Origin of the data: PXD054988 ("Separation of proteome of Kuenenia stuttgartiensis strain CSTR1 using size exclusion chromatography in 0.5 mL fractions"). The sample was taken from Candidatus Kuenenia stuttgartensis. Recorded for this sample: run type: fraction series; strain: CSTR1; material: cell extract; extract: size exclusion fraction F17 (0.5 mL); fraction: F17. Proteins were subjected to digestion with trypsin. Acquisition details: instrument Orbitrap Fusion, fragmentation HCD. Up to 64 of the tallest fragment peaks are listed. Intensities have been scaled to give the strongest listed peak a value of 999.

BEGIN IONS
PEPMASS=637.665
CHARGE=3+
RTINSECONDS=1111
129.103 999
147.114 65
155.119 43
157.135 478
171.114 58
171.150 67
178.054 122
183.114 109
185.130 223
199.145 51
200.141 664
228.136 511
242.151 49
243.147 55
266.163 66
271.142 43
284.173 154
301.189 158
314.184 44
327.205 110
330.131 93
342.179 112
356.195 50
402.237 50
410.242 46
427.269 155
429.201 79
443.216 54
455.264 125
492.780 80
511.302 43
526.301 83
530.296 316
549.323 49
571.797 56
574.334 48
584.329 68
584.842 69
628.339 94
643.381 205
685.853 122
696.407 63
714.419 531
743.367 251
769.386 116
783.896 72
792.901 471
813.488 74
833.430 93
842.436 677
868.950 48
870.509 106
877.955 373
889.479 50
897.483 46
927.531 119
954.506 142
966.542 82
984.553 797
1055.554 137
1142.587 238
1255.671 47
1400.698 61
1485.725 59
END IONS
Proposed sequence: (cam)-VAVVDDLSTGKEENIHK
Conf.: tentative
Annotated peaks: a1 129.103 | y15^2 842.436 | a2 200.141 | b2 228.136 | y14^2 792.901 | y16^2 877.955 | y13^2 743.367 | y10 1142.587 | y2 284.173 | y8 954.506 | y9 1055.554 | y12^2 685.853 | y6 769.386 | b3 327.205 | y11^2 628.339 | int VDD 330.131 | y15-H2O^2 833.430 | int VVDD 429.201 | y14-H2O^2 783.896 | int VV-CO 171.150 | y2-H2O 266.163 | y1 147.114 | b13 1400.698 | y13 1485.725 | int AV 171.114 | y10^2 571.797 | int VDDL 443.216 | int VV 199.145 | y16-H2O^2 868.950 | y11 1255.671 | y7 897.483 | y4 511.302